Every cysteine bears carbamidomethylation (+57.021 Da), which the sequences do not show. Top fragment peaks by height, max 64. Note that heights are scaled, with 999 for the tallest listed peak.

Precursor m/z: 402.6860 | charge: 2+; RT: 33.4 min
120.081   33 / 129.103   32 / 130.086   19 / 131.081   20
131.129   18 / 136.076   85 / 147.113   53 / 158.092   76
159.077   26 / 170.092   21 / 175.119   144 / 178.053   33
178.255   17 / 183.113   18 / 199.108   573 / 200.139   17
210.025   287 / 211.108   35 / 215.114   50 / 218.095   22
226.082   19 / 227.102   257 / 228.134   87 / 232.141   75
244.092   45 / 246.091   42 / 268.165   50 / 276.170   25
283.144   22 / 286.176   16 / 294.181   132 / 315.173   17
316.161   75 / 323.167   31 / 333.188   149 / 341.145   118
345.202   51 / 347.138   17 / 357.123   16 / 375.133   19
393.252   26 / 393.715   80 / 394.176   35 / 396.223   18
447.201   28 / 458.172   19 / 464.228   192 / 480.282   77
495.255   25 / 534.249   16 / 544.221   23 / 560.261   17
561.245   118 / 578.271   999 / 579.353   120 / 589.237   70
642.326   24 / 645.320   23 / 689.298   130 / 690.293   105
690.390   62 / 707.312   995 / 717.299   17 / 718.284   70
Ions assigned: 175.119: y(1) +R | 232.141: y(2) +G | 333.188: y(3) +T | 464.228: y(4) +M | 578.271: y(5) +N | 707.312: y(6) +E | 227.102: b(2) +PE | 341.145: b(3) +N | 158.092: y(1)-17 | 215.114: y(2)-17 | 316.161: y(3)-17 | 447.201: y(4)-17 | 560.261: y(5)-18 | 561.245: y(5)-17 | 689.298: y(6)-18 | 690.293: y(6)-17 | 199.108: a(2) | 394.176: precursor-17^2 | 131.081: int(TG-28) | 159.077: int(TG) | 218.095: int(NM-28) | 226.082: int(EN-18) | 244.092: int(EN) | 246.091: int(NM) | 347.138: int(NMT) | 357.123: int(ENM-18) | 375.133: int(ENM)
Candidate: PENMTGR
ID confidence: 0.99
Other possibilities: none close
Chemical formula: C31H53N11O12S; Matched intensity: 71%; Bond coverage: 6 of 6; Protein's organism: Mus musculus; Termini: one end was not made by the enzyme; Order not fixed by the main ion series: none

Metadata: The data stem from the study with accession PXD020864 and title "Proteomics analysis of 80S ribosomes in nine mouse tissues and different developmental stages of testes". Species: Mus musculus. The study profiles the protein composition of 80S monosomes purified from nine adult mouse tissues to look for tissue-specific ribosome heterogeneity. It also profiles testes at 1, 2, 3 and 4 weeks after birth to follow ribosome composition during testis development. Recorded for this sample: material: kidney; time: adult; extract: 80S ribosome (monosome) proteins. Digestion was done with trypsin. Instrument: Orbitrap Fusion Lumos (fragmentation by HCD).